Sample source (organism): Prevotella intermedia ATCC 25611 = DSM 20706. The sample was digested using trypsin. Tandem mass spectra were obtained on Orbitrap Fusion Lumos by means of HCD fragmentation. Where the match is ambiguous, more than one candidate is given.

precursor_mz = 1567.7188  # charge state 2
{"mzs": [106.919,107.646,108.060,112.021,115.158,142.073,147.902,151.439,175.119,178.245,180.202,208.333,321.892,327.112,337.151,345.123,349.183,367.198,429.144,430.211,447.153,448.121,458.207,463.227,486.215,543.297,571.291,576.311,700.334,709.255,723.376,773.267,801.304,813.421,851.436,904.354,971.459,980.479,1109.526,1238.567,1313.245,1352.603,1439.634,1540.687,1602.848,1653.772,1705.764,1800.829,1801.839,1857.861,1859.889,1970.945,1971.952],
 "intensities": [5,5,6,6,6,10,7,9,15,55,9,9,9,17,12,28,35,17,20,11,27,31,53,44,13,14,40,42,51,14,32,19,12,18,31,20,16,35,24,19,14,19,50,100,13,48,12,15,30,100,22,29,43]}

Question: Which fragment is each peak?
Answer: y1 +R (175.119) | y3 +SS (349.183) | y4 +N (463.227) | y5 +L (576.311) | y6 +F (723.376) | y7 +Q (851.436) | y8 +E (980.479) | y9 +E (1109.526) | y10 +E (1238.567) | y11 +N (1352.603) | y12 +S (1439.634) | y13 +T (1540.687) | y14 +I (1653.772) | y15 +F (1800.829) | y16 +G (1857.861) | y17 +L (1970.945) | b4-H2O (447.153) | b8-H2O (904.354) | int PSC[+57.0215]-H2O (327.112) | int PSC[+57.0215] (345.123) | int PSC[+57.0215]L (458.207) | int PSC[+57.0215]LI (571.291) | int PSC[+57.0215]LIE (700.334) | y15 13C (1801.839) | y17 13C (1971.952)

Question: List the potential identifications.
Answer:
* ETSM[+15.9949]PSC[+57.0215]LIELGFITSNEEEQFLNSSR - 0.99

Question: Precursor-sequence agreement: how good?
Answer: Error in ppm: +0.3 (calculated m/z 1567.7183).

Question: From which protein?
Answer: N-acetylmuramoyl-L-alanine amidase (PI172_0819, A0AAD1BFW5), residues 220 to 246 (not unique: other genes encoding it, 12).

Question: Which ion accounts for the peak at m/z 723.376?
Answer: The peak at m/z 723.376 is the ion y6, which here means the last 6 residues (FLNSSR), charge 1+.

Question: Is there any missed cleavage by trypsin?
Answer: Zero missed sites.